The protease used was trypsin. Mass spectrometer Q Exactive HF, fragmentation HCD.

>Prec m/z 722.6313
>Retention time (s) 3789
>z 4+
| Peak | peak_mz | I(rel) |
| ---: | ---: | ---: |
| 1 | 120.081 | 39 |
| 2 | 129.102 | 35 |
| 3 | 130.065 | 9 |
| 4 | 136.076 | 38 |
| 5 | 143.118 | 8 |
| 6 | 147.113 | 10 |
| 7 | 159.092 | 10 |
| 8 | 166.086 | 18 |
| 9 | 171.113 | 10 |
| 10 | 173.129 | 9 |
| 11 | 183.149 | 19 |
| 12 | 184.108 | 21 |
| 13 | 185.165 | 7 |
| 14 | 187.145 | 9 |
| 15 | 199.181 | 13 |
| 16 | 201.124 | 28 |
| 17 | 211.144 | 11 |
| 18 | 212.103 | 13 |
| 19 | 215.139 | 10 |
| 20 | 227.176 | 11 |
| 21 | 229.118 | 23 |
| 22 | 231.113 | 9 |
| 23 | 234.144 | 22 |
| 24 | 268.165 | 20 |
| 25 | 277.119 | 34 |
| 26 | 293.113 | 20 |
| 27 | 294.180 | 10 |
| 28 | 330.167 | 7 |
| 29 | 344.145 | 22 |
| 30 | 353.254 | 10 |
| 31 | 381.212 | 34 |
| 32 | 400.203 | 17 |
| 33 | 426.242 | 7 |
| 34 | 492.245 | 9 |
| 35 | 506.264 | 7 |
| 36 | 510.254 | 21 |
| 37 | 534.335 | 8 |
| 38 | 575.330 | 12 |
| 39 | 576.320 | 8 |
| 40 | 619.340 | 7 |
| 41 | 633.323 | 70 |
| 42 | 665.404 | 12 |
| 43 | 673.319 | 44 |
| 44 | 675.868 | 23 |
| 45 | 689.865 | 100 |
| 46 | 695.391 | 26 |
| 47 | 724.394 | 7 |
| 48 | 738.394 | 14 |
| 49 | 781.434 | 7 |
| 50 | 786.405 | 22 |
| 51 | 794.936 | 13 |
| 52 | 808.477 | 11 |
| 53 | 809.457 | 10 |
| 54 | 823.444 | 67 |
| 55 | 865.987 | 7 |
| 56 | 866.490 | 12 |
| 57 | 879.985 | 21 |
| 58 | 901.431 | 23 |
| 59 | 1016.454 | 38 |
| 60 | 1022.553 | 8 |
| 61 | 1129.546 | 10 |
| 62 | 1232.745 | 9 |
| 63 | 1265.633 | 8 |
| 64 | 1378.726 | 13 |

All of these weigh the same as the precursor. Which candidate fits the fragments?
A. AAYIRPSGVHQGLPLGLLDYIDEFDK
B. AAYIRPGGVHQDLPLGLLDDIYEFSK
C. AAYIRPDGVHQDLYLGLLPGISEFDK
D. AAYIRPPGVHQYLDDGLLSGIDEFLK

Final answer: B, AAYIRPGGVHQDLPLGLLDDIYEFSK. Matched b and y ions stand at 6 for A, 19 for B, 3 for C and 2 for D.

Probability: 0.99
Peak annotations:
b13 2+	689.865
b12 2+	633.323
b16 2+	823.444
y5	673.319
immonium F	120.081
immonium Y	136.076
y8	1016.454
y1-H2O	129.102
int EF	277.119
y3	381.212
int DL-CO	201.124
int DL	229.118
y7	901.431
y2	234.144
y6	786.405
int LDD	344.145
y4	510.254
b17 2+	879.985
int PLG	268.165
int YE	293.113
int LP-CO	183.149
b14 2+	738.394
int PGG	212.103
int LL-CO	199.181
b13	1378.726
b15 2+	794.936
b5	575.330
int LP	211.144
int LL	227.176
int LG	171.113
y9	1129.546
y1	147.113
y4-H2O	492.245
b12	1265.633
int LG-CO	143.118
b10	1022.553